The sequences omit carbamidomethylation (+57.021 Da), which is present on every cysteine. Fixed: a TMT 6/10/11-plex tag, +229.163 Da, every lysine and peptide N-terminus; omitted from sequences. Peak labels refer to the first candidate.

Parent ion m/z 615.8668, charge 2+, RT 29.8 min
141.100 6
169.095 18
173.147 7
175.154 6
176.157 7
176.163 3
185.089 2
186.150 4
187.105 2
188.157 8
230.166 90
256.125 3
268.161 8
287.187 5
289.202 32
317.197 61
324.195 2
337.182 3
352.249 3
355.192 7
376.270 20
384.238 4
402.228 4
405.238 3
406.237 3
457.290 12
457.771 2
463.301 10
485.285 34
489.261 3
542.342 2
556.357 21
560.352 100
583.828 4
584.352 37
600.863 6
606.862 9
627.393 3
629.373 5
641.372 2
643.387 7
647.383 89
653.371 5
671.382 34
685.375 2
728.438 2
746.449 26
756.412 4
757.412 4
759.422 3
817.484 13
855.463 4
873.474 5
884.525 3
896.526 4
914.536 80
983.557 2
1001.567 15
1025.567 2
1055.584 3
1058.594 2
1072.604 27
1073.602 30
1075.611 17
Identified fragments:
| m/z | ion |
|---|---|
| 376.270 | y(1) +K |
| 463.301 | y(2) +S |
| 560.352 | y(3) +P |
| 647.383 | y(4) +S |
| 324.195 | y(4)²⁺ |
| 746.449 | y(5) +V |
| 817.484 | y(6) +A |
| 914.536 | y(7) +P |
| 457.771 | y(7)²⁺ |
| 317.197 | b(1) +S |
| 485.285 | b(3) +PA |
| 584.352 | b(4) +V |
| 671.382 | b(5) +S |
| 855.463 | b(7) +PS |
| 542.342 | y(3)-H2O |
| 629.373 | y(4)-H2O |
| 728.438 | y(5)-H2O |
| 896.526 | y(7)-H2O |
| 653.371 | b(5)-H2O |
| 289.202 | a(1) |
| 457.290 | a(3) |
| 556.357 | a(4) |
| 643.387 | a(5) |
| 606.862 | precursor-H2O²⁺ |
| 141.100 | int PA-CO |
| 169.095 | int PA |
| 185.089 | int SP |
| 187.105 | int VS |
| 268.161 | int PAV |
| 355.192 | int PAVS |
| 230.166 | intact tag |
Best hit: SPAVSPSK
Certainty: 99%
Calculated mass: 1229.7385 Da | Error: -15.8 ppm | Share of listed intensity explained: 79% | Backbone bonds with an ion: 7 of 7 | Organism: Mus musculus

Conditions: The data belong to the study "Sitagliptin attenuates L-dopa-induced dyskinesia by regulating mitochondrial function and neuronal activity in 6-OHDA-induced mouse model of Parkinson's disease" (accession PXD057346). Origin (species): Mus musculus. Experimental condition: run type: fraction series; material: striatum; mixed conditions: vehicle + L-dopa and sitagliptin + L-dopa; fraction: fraction 01. The protein sample was treated with trypsin for digestion. Spectra were acquired by HCD fragmentation; the instrument was Orbitrap Exploris 240.